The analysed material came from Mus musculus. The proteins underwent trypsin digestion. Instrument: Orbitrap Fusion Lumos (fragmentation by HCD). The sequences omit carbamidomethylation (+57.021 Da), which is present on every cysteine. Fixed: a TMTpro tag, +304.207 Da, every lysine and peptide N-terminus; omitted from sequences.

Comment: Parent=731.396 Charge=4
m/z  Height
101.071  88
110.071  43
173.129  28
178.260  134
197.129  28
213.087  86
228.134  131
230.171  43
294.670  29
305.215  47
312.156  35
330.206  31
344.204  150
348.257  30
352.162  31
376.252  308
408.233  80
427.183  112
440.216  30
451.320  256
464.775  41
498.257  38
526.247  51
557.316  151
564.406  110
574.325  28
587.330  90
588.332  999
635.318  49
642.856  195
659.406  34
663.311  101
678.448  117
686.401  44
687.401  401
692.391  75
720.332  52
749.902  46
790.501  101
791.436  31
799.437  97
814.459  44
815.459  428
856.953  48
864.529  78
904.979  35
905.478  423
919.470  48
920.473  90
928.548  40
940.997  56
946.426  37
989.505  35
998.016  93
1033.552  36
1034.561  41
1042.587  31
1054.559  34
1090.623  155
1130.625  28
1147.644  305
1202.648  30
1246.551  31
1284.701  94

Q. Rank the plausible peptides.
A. APDVQLNAPDVDVHGPEWNLK
Probability correct: 99%

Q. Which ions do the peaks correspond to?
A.
451.32: y(1)
564.41: y(2)
678.45: y(3)
864.53: y(4)
1090.62: y(6)
1147.64: y(7)
574.33: y(7)^2
1284.70: y(8)
642.86: y(8)^2
692.39: y(9)^2
749.90: y(10)^2
799.44: y(11)^2
856.95: y(12)^2
905.48: y(13)^2
941.00: y(14)^2
998.02: y(15)^2
1054.56: y(16)^2
376.25: b(1)
588.33: b(3)
687.40: b(4)
815.46: b(5)
928.55: b(6)
1042.59: b(7)
1130.63: y(7)-NH3
989.51: y(15)-NH3^2
348.26: a(1)
659.41: a(4)
213.09: internal-PD
228.13: internal-VQ
312.16: internal-PDV
352.16: internal-DVH
427.18: internal-PDVD
440.22: internal-PDVQ
663.31: internal-PDVDVH
101.07: imm(Q)
110.07: imm(H)
305.22: tag ion

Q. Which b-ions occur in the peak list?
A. b1, b3, b4, b5, b6 and b7.

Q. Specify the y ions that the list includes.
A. y1, y2, y3, y4, y6, y7, y8, y9, y10, y11, y12, y13, y14, y15 and y16.